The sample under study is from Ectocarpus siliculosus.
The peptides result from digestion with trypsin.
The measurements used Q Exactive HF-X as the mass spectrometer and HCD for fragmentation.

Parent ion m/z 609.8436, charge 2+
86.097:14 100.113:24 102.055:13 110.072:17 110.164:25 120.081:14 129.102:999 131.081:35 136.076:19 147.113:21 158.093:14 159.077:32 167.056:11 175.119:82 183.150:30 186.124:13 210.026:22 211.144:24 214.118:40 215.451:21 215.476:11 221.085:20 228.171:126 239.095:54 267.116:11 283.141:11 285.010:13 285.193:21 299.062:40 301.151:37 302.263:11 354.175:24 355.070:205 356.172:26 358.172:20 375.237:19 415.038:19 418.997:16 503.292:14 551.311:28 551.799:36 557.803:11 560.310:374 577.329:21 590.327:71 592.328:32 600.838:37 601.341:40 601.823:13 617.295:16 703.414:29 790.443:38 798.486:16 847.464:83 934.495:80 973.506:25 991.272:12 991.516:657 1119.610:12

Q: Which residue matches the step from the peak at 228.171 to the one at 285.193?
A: Measured gap 57.022 versus residue mass 57.021: a match to glycine (G).

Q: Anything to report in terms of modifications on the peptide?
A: No reportable modification.

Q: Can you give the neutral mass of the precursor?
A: 1217.673 Da, obtained as 2 × (m/z − 1.00728).

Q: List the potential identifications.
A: VKGSGSISQSLR 99%

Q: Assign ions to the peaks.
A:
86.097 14 imm(L/I)
100.113 24 unassigned
102.055 13 unassigned
110.072 17 unassigned
110.164 25 unassigned
120.081 14 unassigned
129.102 999 unassigned
131.081 35 unassigned
136.076 19 unassigned
147.113 21 unassigned
158.093 14 y1-NH3
159.077 32 unassigned
167.056 11 unassigned
175.119 82 y1
183.150 30 unassigned
186.124 13 internal KG
210.026 22 unassigned
211.144 24 b2-NH3
214.118 40 unassigned
215.451 21 unassigned
215.476 11 unassigned
221.085 20 unassigned
228.171 126 b2
239.095 54 unassigned
267.116 11 unassigned
283.141 11 unassigned
285.010 13 unassigned
285.193 21 b3
299.062 40 unassigned
301.151 37 unassigned
302.263 11 unassigned
354.175 24 unassigned
355.070 205 unassigned
356.172 26 unassigned
358.172 20 unassigned
375.237 19 y3
415.038 19 unassigned
418.997 16 unassigned
503.292 14 y4
551.311 28 unassigned
551.799 36 y11-NH3^2
557.803 11 unassigned
560.310 374 y11^2
577.329 21 unassigned
590.327 71 y5
592.328 32 unassigned
600.838 37 precursor-H2O^2
601.341 40 precursor-H2O^2 13C
601.823 13 unassigned
617.295 16 unassigned
703.414 29 y6
790.443 38 y7
798.486 16 unassigned
847.464 83 y8
934.495 80 y9
973.506 25 y10-H2O
991.272 12 unassigned
991.516 657 y10
1119.610 12 y11

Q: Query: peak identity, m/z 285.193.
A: mz=285.193; ion=b3; description=the first 3 residues (VKG), charge 1+

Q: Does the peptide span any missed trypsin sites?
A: 1, located after K2.

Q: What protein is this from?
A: Histone H2A (Esi_0014_0160, D8LEZ8), residues 45 to 56.